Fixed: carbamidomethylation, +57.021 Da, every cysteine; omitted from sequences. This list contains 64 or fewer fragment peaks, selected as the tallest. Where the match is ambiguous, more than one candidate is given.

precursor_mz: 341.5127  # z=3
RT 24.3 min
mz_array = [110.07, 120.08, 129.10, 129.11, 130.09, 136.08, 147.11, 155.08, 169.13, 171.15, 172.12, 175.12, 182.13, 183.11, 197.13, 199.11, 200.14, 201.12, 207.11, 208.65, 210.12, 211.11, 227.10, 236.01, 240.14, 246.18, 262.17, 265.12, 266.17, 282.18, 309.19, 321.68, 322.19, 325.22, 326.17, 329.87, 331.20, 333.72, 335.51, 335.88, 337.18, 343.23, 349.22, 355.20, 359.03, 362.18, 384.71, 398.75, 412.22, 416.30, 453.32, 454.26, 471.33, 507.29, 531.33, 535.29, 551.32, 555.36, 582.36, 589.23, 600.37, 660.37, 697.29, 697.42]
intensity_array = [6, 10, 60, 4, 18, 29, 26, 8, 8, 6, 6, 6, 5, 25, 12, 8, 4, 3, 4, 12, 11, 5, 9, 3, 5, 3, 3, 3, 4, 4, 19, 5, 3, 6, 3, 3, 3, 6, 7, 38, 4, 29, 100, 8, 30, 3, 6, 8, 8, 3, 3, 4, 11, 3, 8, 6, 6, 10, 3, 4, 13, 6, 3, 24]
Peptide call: QAYEDLRK
How sure: 98%
PTMs: none | Molecular formula: C44H71N13O15 | Monoisotopic mass: 1021.5193 Da | Bonds covered: 5 of 7 | Order taken from the database: Q1-A2, L6-R7
Ion assignments:
129.10 → y1-H2O
129.11 → Imm-R
130.09 → y1-NH3
136.08 → Imm-Y
147.11 → y1
200.14 → y3-NH3++
208.65 → y3++
266.17 → y4++
321.68 → y5-H2O++
335.51 → precursor-H2O+++
412.22 → y6++
416.30 → y3
531.33 → y4
589.23 → b5-H2O
660.37 → y5
Another precursor seems to contribute: QVVPEKPVK [z=3] - y2 246.18, y3 343.23, y4 471.33, y5 600.37, y6 697.42

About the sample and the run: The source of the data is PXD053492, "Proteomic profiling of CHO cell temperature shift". Sample origin: Cricetulus griseus. The protease here was trypsin. Instrument: Orbitrap Eclipse, HCD.